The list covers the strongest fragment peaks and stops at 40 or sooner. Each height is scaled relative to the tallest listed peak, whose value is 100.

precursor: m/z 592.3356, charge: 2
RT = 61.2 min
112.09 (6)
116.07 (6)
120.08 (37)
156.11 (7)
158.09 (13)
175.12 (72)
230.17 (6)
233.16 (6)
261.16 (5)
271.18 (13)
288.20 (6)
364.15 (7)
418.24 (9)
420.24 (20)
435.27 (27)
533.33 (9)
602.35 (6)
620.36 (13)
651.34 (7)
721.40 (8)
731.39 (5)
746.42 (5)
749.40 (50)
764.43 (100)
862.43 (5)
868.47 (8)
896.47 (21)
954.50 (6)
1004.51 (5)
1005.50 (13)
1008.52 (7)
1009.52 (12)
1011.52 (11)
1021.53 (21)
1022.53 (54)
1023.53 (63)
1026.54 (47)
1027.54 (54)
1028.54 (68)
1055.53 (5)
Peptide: [+304.2071]-DLSEFLR, probability 99%
Error: -0.2 ppm
Intensity explained: 53%
Bonds covered: 6 of 6
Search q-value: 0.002
From protein: Carboxypeptidase D (CPD, O75976)
Protein positions: 938-944
Precursor neutral mass: 1182.657 Da
Assignments:
175.12  y1
288.20  y2
435.27  y3
651.34  y5
764.43  y6
420.24  b1
533.33  b2
620.36  b3
749.40  b4
896.47  b5
158.09  y1-NH3
271.18  y2-NH3
418.24  y3-NH3
746.42  y6-H2O
602.35  b3-H2O
731.39  b4-H2O
721.40  a4
868.47  a5
233.16  FL-CO internal
261.16  FL internal
364.15  SEF internal
112.09  imm. R-NH3
120.08  imm. F

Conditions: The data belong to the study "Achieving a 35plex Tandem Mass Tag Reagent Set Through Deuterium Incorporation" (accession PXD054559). The specimen is from Homo sapiens. Digest: trypsin. Which fragmentation method? HCD.